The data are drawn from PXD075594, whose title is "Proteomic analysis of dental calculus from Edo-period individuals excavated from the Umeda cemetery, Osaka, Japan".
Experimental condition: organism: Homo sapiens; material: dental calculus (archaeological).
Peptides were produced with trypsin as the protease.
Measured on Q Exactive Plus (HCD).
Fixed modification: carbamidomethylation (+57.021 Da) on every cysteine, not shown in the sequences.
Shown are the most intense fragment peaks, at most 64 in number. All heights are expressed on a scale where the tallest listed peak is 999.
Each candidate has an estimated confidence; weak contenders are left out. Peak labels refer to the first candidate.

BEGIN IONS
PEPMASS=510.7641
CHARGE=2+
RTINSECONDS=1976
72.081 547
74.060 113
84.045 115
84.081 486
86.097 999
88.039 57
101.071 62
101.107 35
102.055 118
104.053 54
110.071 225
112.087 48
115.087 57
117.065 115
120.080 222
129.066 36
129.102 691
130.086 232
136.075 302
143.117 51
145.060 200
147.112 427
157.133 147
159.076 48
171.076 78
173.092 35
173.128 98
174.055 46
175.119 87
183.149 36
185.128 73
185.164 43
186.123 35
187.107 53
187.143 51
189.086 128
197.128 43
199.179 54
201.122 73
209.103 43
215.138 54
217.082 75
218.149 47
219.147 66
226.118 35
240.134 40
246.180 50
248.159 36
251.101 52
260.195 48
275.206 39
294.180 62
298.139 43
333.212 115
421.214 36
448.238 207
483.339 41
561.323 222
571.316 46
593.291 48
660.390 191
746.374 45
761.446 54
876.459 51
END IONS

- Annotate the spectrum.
  147.112,y1
246.180,y2
333.212,y3
448.238,y4
561.323,y5
660.390,y6
876.459,y8
145.060,b2
129.102,y1-H2O
130.086,y1-NH3
117.065,a2
173.128,internal TV-CO
187.107,internal SV
189.086,internal DT-CO
201.122,internal TV
217.082,internal DT
72.081,immonium V
74.060,immonium T
84.081,immonium K-NH3
86.097,immonium L/I
88.039,immonium D
101.107,immonium K

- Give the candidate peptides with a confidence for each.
  SGDTVLN[Deamidated]SVK
How sure: firm, 99%
Competing matches: none found

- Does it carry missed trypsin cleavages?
  None were missed.